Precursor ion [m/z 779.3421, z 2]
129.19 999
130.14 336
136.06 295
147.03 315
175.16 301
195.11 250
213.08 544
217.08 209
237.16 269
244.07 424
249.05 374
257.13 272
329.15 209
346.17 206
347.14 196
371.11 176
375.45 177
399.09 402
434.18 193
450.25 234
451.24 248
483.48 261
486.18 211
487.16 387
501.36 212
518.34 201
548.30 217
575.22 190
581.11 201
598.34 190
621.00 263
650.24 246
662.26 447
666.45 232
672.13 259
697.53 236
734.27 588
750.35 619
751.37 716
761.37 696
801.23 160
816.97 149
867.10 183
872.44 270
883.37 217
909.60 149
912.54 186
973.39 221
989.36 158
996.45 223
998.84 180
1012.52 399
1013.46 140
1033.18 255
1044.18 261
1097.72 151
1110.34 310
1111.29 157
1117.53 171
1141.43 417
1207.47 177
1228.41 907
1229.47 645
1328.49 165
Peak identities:
y1 +K: 147.03
y4 +CLS: 450.25
y5 +M: 581.11
y8 +SSQ: 883.37
y9 +E: 1012.52
y10 +E: 1141.43
y11 +S: 1228.41
y1-H2O: 129.19
y2-NH3: 217.08
y3-H2O: 329.15
b2-H2O: 213.08
a5: 518.34
b4-H2O or y7²⁺: 399.09
y9+i: 1013.46
y11+i: 1229.47
Candidates: {"ETVSEESSQMCLSK": 0.99}
Elemental formula: C61H104N16O27S2; Calculated mass: 1556.6698 Da; Precursor mass error: -0.1 ppm; Cleavages seen: 7 of 13; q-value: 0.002; Protein match: Elongation factor 2 (eef2.1.L, Q7ZXP8); Location: 581-594

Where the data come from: The specimen is from Xenopus laevis. The sample: material: egg extract; extract: biotinylated H3.3 N-terminal tail peptide pull-down, streptavidin beads. Protease: trypsin. Note that the data were acquired on Orbitrap Fusion with HCD fragmentation. Fragment m/z values are accurate only to about 0.5.